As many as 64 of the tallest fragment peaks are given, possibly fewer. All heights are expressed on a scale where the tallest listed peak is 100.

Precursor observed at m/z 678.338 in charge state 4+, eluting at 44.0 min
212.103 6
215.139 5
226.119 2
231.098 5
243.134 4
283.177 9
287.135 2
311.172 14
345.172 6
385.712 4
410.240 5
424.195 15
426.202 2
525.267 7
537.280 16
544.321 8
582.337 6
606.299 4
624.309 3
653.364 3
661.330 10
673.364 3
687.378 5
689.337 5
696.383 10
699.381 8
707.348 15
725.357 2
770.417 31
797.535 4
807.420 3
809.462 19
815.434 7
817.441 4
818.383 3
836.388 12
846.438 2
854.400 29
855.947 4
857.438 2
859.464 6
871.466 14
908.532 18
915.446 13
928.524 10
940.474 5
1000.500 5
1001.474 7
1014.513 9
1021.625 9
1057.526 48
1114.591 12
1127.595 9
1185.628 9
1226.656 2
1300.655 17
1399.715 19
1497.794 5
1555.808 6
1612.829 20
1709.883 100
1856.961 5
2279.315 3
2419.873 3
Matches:
- HGSAALSTEFPGGVVDKGETPEQAGLR, 90%
Mods: none
Chemical formula: C116H184N34O41
Intensity explained: 66%
Observed mass: 2709.323 Da
Peak labels: 544.321 y5, 673.364 y6, 770.417 y7, 385.712 y7^2+, 871.466 y8, 1000.500 y9, 1057.526 y10, 1185.628 y11, 1300.655 y12, 1399.715 y13, 1555.808 y15, 1612.829 y16, 1709.883 y17, 1856.961 y18, 424.195 b5, 537.280 b6, 624.309 b7, 725.357 b8, 854.400 b9, 1001.474 b10, 846.438 y17-18^2+, 606.299 b7-18, 707.348 b8-18, 836.388 b9-18, 212.103 internal-PGG, 231.098 internal-TE, 287.135 internal-GSAA, 311.172 internal-PGGV, 410.240 internal-PGGVV, 426.202 internal-PEQA, 525.267 internal-PGGVVD

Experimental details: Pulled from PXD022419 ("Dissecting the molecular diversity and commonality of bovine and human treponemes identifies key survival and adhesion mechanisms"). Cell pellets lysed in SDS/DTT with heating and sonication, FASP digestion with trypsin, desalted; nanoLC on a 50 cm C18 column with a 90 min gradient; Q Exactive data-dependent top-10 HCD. Recorded for this sample: organism: Treponema phagedenis; material: cell pellet. Protein digestion was performed with trypsin. Instrument = Q Exactive.